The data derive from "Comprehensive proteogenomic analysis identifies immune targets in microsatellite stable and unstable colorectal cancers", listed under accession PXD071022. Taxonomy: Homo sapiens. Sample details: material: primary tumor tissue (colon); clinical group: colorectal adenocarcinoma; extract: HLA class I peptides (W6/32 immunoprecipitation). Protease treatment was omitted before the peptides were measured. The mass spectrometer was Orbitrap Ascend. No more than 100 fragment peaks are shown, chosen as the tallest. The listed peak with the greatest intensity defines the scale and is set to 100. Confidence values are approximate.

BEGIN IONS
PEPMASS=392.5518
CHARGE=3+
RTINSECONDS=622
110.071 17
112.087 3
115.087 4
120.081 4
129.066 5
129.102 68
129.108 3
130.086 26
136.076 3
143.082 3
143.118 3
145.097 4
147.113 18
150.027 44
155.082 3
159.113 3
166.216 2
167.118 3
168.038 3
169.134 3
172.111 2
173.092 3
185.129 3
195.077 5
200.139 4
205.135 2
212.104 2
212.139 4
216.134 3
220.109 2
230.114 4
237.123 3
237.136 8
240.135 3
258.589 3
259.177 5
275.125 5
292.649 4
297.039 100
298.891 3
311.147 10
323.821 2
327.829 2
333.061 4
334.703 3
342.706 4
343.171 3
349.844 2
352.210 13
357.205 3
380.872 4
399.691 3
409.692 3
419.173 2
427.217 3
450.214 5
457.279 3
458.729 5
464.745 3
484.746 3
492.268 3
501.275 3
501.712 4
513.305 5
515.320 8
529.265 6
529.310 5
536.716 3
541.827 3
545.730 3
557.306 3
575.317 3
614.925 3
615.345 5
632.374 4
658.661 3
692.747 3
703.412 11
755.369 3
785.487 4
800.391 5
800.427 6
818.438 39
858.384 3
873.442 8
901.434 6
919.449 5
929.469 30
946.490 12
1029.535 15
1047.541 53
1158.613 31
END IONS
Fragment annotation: 147.113 y1 | 259.177 y4++ | 632.374 y5 | 703.412 y6 | 352.210 y6++ | 818.438 y7 | 946.490 y8 | 1047.541 y9 | 237.123 b4++ | 458.729 b8++ | 1029.535 b9 | 129.102 y1-H2O | 130.086 y1-NH3 | 615.345 y5-NH3 | 800.427 y7-H2O | 929.469 y8-NH3 | 464.745 y8-H2O++ | 212.139 b2-H2O | 399.691 b7-NH3++ | 450.214 b8-NH3++ | 343.171 ADR internal | 112.087 imm(R-NH3)
Rank 1: KTQDADRTLK
Reliability: near certain, 99%
PTMs: none
Theoretical neutral mass: 1174.6306 Da
Share of listed intensity explained: 43%
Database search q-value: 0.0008
Protein match: Plexin-A3 (PLXNA3, P51805)
Protein's organism: Homo sapiens
Order taken from the database: R7-T8